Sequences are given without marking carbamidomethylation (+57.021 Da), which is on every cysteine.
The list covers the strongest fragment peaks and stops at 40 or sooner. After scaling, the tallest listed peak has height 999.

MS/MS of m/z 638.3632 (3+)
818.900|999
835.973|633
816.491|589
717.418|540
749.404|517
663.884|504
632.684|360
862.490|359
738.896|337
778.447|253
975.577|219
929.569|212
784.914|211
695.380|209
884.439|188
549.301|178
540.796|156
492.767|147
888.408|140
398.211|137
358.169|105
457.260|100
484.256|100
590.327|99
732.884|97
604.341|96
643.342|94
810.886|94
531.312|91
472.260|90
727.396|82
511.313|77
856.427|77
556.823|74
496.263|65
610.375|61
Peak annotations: y5 (531.312) | y7 +SV (717.418) | y8 +V (816.491) | y9 +L (929.569) | y13²⁺ (663.884) | y15²⁺ +TK (778.447) | y16²⁺ +D (835.973) | b3 +NKD (358.169) | b8 (856.427) | b9²⁺ +K (492.767) | b10²⁺ +L (549.301) | b14²⁺ (727.396) | b15²⁺ +D (784.914) | b10-NH3²⁺ (540.796) | b11-NH3²⁺ (590.327) | precursor-NH3³⁺ (632.684)
Suggested sequence: NKDTKPGDKLVSVADVVK
ID confidence: 99%
Not ruled out: n/a
Formula: C83H145N23O28
Precursor error: +2.5 ppm
Share of listed intensity explained: 51%
Bond coverage: 10 of 17
Stretches of unproven order: N1-K2, T4-K5, P6-D8, S12-V13, V16-K18

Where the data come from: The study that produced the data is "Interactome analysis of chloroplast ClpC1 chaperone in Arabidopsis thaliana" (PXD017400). The sample analysed here came from Arabidopsis thaliana. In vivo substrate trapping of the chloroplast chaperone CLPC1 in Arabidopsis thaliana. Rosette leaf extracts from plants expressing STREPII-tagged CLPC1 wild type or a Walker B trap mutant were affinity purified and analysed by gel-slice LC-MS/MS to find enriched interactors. Sample details: material: rosette leaf, StrepTactin affinity eluate. Protease: trypsin. Acquired on Q Exactive.